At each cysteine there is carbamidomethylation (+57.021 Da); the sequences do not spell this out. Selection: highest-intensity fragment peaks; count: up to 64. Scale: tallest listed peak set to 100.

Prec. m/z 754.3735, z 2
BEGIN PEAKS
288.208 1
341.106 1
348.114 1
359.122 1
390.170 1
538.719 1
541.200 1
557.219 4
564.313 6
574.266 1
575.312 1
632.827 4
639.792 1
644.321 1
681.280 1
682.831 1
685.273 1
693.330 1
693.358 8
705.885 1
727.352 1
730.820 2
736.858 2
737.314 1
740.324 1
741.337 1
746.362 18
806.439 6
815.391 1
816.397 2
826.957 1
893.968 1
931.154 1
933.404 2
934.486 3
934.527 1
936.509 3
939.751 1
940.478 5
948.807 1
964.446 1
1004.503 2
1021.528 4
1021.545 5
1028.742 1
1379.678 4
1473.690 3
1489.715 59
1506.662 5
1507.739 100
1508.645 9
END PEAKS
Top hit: QDDKSQIEEFIR - 0.99
Molecular formula: C64H102N18O24 | Monoisotopic mass: 1506.7314 Da | Precursor error: +0.7 ppm | Source protein: 4-hydroxyphenylpyruvate dioxygenase (CCNA_02616, A0A0H3CB33) | Residues: 222-233 | Termini: one end was not made by the enzyme
Peak identities:
BEGIN PEAKS
288.208 1 y2
341.106 1 b3-H2O
348.114 1 unassigned
359.122 1 b3
390.170 1 unassigned
538.719 1 unassigned
541.200 1 unassigned
557.219 4 b5-NH3
564.313 6 y4
574.266 1 unassigned
575.312 1 y9(2+)
632.827 4 y10(2+)
639.792 1 unassigned
644.321 1 unassigned
681.280 1 unassigned
682.831 1 unassigned
685.273 1 b6-NH3
693.330 1 unassigned
693.358 8 y5
705.885 1 unassigned
727.352 1 unassigned
730.820 2 unassigned
736.858 2 unassigned
737.314 1 unassigned
740.324 1 unassigned
741.337 1 unassigned
746.362 18 unassigned
806.439 6 y6
815.391 1 b7
816.397 2 unassigned
826.957 1 unassigned
893.968 1 unassigned
931.154 1 unassigned
933.404 2 unassigned
934.486 3 y7
934.527 1 unassigned
936.509 3 unassigned
939.751 1 unassigned
940.478 5 unassigned
948.807 1 unassigned
964.446 1 unassigned
1004.503 2 y8-NH3
1021.528 4 y8
1021.545 5 unassigned
1028.742 1 unassigned
1379.678 4 y11
1473.690 3 unassigned
1489.715 59 unassigned
1506.662 5 unassigned
1507.739 100 prec
1508.645 9 unassigned
END PEAKS

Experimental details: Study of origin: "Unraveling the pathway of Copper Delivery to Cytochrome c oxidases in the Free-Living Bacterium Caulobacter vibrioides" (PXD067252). Sample species: Caulobacter vibrioides NA1000. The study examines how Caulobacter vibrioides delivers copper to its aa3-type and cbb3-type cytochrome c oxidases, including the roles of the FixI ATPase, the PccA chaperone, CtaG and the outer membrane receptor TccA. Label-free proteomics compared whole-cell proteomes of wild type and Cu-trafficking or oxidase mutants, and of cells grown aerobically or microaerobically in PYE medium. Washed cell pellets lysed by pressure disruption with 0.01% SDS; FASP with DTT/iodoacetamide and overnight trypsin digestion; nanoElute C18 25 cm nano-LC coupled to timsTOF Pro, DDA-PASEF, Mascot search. Sample conditions: strain: NA1000; material: whole cells. The digest was prepared with trypsin. Note that the instrument was timsTOF Pro.